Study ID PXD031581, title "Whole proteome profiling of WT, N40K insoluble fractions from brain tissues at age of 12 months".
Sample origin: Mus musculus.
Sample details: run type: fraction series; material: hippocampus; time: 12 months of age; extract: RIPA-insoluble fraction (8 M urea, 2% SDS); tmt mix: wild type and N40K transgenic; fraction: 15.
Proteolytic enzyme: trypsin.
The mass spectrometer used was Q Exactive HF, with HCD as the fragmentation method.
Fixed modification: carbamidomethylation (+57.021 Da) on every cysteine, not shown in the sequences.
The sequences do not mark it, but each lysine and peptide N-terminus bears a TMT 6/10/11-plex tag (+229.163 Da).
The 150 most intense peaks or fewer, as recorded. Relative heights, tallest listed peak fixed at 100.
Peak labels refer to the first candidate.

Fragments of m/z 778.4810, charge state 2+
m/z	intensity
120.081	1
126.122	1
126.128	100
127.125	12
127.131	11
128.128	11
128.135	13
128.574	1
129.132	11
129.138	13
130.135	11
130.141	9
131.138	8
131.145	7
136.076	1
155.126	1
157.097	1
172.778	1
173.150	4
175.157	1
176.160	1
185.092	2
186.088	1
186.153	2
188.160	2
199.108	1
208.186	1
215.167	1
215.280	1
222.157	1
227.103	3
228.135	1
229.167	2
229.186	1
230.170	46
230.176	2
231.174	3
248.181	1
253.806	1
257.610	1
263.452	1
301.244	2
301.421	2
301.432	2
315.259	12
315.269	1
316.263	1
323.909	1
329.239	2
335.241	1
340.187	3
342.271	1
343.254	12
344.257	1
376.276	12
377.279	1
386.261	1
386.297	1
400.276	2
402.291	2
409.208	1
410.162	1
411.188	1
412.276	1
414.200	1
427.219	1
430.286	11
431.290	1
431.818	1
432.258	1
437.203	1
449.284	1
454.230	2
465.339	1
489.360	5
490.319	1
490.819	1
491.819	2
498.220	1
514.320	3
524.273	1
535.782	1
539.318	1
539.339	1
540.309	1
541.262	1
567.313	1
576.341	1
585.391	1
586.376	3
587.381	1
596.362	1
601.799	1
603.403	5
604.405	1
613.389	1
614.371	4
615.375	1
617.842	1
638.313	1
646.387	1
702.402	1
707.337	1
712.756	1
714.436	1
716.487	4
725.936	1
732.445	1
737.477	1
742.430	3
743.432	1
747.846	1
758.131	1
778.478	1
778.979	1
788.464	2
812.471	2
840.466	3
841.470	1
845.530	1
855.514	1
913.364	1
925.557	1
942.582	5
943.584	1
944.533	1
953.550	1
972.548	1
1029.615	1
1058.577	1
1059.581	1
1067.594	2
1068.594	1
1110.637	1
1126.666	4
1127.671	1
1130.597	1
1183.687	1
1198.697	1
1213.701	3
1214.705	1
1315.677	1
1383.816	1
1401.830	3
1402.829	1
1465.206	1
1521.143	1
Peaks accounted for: 376.276 (y1 +K), 489.360 (y2 +L), 603.403 (y3 +N), 716.487 (y4 +L), 845.530 (y5 +E), 942.582 (y6 +P), 1029.615 (y7 +S), 1126.666 (y8 +P), 1213.701 (y9 +S), 343.254 (b1 +I), 430.286 (b2 +S), 614.371 (b4 +PS), 840.466 (b6 +PE), 953.550 (b7 +L), 1067.594 (b8 +N), 585.391 (y3-H2O), 586.376 (y3-NH3), 925.557 (y6-NH3), 412.276 (b2-H2O), 596.362 (b4-H2O), 315.259 (a1), 402.291 (a2), 812.471 (a6), 778.478 (precursor++), 157.097 (internal SP-CO), 185.092 (internal SP), 199.108 (internal PE-CO), 227.103 (internal PE), 228.135 (internal LN), 340.187 (internal PEL), 411.188 (internal PSPE), 427.219 (internal SPEL), 454.230 (internal PELN), 524.273 (internal PSPEL), 567.313 (internal PELNL), 638.313 (internal PSPELN), 230.170 (whole tag), 126.122 (tag reporter), 126.128 (tag reporter), 127.125 (tag reporter), 127.131 (tag reporter), 128.128 (tag reporter), 128.135 (tag reporter), 129.132 (tag reporter), 129.138 (tag reporter), 130.135 (tag reporter), 130.141 (tag reporter), 131.138 (tag reporter), 131.145 (tag reporter), 231.174 (whole tag M+1), 316.263 (a1 M+1), 344.257 (b1 M+1), 377.279 (y1 M+1), 431.290 (b2 M+1), 587.381 (y3-NH3 M+1), 604.405 (y3 M+1), 615.375 (b4 M+1), 778.979 (precursor++ M+1), 841.470 (b6 M+1), 943.584 (y6 M+1), 1068.594 (b8 M+1), 1127.671 (y8 M+1), 1214.705 (y9 M+1)
Potential peptides:
1) ISPSPELNLK | confident
PTMs: only the fixed ones; Formula: C65[13C]8H124N14[15N]2O20; Precursor error: +5.6 ppm; Matched intensity: 85%; Cleavages seen: 9 of 9; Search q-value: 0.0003; Order not fixed by the main ion series: none